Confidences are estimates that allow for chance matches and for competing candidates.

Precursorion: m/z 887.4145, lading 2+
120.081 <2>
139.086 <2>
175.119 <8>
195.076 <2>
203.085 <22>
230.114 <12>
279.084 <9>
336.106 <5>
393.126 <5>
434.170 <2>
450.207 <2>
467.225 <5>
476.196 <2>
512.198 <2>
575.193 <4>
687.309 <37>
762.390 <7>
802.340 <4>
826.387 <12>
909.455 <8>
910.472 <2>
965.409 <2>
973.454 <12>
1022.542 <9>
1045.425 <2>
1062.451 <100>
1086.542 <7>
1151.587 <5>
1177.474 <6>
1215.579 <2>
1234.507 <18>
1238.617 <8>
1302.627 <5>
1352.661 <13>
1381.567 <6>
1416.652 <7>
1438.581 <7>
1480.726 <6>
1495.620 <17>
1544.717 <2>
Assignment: TQQNSELFTQFM[Oxidation]QR
How sure: 99%
Error: -0.4 ppm
Backbone bonds with an ion: 9 of 13
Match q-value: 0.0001
From protein: Ubiquilin-4 (LOC113503585, A0A7E5WL69)
Protein positions: 450-463
Species: Trichoplusia ni
Neutral mass: 1772.814 Da
Order not fixed by the main ion series: T1-Q2, T9-F11, M12-Q13
Peak identities:
120.081 <2> (imm F)
139.086 <2> (unassigned)
175.119 <8> (y1)
195.076 <2> (unassigned)
203.085 <22> (unassigned)
230.114 <12> (b2)
279.084 <9> (unassigned)
336.106 <5> (unassigned)
393.126 <5> (unassigned)
434.170 <2> (unassigned)
450.207 <2> (y3)
467.225 <5> (unassigned)
476.196 <2> (unassigned)
512.198 <2> (unassigned)
575.193 <4> (unassigned)
687.309 <37> (unassigned)
762.390 <7> (y6-CH4SO)
802.340 <4> (unassigned)
826.387 <12> (y6)
909.455 <8> (y7-CH4SO)
910.472 <2> (unassigned)
965.409 <2> (unassigned)
973.454 <12> (y7)
1022.542 <9> (y8-CH4SO)
1045.425 <2> (unassigned)
1062.451 <100> (unassigned)
1086.542 <7> (y8)
1151.587 <5> (y9-CH4SO)
1177.474 <6> (unassigned)
1215.579 <2> (y9)
1234.507 <18> (unassigned)
1238.617 <8> (y10-CH4SO)
1302.627 <5> (y10)
1352.661 <13> (y11-CH4SO)
1381.567 <6> (unassigned)
1416.652 <7> (y11)
1438.581 <7> (unassigned)
1480.726 <6> (y12-CH4SO)
1495.620 <17> (unassigned)
1544.717 <2> (y12)

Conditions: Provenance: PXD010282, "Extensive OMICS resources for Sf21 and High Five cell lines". The study covers Spodoptera frugiperda and Trichoplusia ni. Sample details: strain: High Five; material: cells; extract: tryptic peptides, high pH reversed-phase prefractionated; method: MaxQuant Andromeda peak list, HCD FTMS. Proteins were subjected to digestion with trypsin. Multiply charged fragments may be listed at their singly charged m/z, since the data were charge-deconvoluted.